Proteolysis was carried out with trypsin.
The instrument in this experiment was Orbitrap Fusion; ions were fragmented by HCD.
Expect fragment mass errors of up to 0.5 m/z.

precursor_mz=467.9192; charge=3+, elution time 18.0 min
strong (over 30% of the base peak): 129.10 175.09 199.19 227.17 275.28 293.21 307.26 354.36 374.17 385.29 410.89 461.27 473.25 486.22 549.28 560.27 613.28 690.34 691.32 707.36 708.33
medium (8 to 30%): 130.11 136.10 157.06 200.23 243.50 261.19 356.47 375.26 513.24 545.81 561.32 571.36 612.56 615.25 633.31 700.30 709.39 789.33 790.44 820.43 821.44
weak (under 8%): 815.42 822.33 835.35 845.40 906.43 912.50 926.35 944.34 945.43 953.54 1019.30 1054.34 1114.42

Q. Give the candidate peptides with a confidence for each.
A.
1) RM(ox)TAHVGFPTLR: near certain, 99%

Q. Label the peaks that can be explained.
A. {"175.09": "y1", "486.22": "y4", "633.31": "y5", "690.34": "y6", "789.33": "y7", "613.28": "b5", "307.26": "b5^2+", "356.47": "b6^2+", "385.29": "b7^2+", "1114.42": "b10", "157.06": "y1-H2O", "129.10": "a1", "615.25": "y5-H2O or y11-NH3^2+", "691.32": "y6 isotope", "790.44": "y7 isotope"}

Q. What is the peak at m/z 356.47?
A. m/z 356.47, ion b6^2+, the first 6 residues (RMTAHV), charge 2+.

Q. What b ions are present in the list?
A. b5, b6, b7 and b10.